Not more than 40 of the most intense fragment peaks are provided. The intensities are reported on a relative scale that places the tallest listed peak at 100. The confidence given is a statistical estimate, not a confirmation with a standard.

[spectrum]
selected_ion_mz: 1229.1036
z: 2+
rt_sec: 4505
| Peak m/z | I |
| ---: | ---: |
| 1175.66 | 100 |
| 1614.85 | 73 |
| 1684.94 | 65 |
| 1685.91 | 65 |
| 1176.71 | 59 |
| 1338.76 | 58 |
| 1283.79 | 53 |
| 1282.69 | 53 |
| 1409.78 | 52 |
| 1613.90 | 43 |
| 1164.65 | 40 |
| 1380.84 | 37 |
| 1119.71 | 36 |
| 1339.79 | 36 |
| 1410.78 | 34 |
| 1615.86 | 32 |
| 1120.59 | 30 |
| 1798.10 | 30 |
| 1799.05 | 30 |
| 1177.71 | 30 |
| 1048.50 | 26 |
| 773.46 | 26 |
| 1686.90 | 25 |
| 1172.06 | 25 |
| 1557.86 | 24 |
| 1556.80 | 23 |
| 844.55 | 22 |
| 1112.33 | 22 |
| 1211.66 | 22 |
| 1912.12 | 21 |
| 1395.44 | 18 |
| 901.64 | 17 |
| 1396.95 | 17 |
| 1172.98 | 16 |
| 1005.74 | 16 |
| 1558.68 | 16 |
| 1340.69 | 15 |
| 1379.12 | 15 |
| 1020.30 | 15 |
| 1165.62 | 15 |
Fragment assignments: {"1175.66": "y10", "1338.76": "y11", "1409.78": "y12", "1556.80": "y13", "1613.90": "y14", "1684.94": "y15", "1798.10": "y16", "1172.06": "y21++", "773.46": "b7", "844.55": "b8", "901.64": "b9", "1048.50": "b10", "1119.71": "b11", "1282.69": "b12", "1005.74": "b18++", "1120.59": "b11 13C", "1176.71": "y10 13C", "1283.79": "b12 13C", "1339.79": "y11 13C", "1410.78": "y12 13C", "1557.86": "y13 13C", "1685.91": "y15 13C", "1799.05": "y16 13C"}
Ranked matches: {"DKDGMIIAGFAYPQLEEMGLMK": "high"}
Mods: none; Molecular formula: C109H173N25O33S3; Mass error: +5.6 ppm; Backbone bonds with an ion: 9 of 21; Measured neutral mass: 2456.193 Da; Residues whose order the peaks leave open: K2-I6, P13-M18, G19-K22

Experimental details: Sample organism: Cutibacterium granulosum DSM 20700. Peptides were produced with trypsin as the protease. Tandem mass spectra were obtained on Orbitrap Fusion Lumos by means of CID fragmentation. Low-resolution MS/MS; allow 0.5 m/z on fragment masses.